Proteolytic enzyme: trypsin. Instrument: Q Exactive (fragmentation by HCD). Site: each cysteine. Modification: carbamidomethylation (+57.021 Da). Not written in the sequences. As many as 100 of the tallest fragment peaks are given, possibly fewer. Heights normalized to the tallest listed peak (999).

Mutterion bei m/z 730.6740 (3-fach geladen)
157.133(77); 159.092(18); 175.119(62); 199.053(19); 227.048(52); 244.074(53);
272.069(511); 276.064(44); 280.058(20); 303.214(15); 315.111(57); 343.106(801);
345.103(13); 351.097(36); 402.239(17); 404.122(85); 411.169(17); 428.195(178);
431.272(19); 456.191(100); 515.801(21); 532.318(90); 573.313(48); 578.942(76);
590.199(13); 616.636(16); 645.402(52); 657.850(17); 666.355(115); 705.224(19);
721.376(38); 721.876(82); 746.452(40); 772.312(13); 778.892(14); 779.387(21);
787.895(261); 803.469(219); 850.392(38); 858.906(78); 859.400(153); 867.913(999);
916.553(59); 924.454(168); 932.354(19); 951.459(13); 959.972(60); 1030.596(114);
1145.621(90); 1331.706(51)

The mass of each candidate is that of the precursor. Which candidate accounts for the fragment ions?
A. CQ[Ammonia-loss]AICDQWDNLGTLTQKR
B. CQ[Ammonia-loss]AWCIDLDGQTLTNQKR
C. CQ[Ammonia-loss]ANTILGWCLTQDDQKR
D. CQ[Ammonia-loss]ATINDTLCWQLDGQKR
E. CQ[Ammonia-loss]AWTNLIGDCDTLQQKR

Option A. Tally of matched b and y ions: 22 for A, 7 for B, 7 for C, 7 for D and 7 for E.

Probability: 0.90
Ion assignments: 175.119: y1, 303.214: y2, 431.272: y3, 532.318: y4, 645.402: y5, 746.452: y6, 803.469: y7, 402.239: y7 2+, 916.553: y8, 1030.596: y9, 515.801: y9 2+, 1145.621: y10, 573.313: y10 2+, 1331.706: y11, 666.355: y11 2+, 787.895: y13 2+, 867.913: y14 2+, 924.454: y15 2+, 616.636: y15 3+, 959.972: y16 2+, 272.069: b2, 343.106: b3, 456.191: b4, 721.376: y12-H2O 2+, 721.876: y12-NH3 2+, 778.892: y13-H2O 2+, 779.387: y13-NH3 2+, 858.906: y14-H2O 2+, 859.400: y14-NH3 2+, 951.459: y16-NH3 2+, 244.074: a2, 315.111: a3, 428.195: a4, 276.064: int. CD, 404.122: int. CDQ, 590.199: int. CDQW, 159.092: W immonium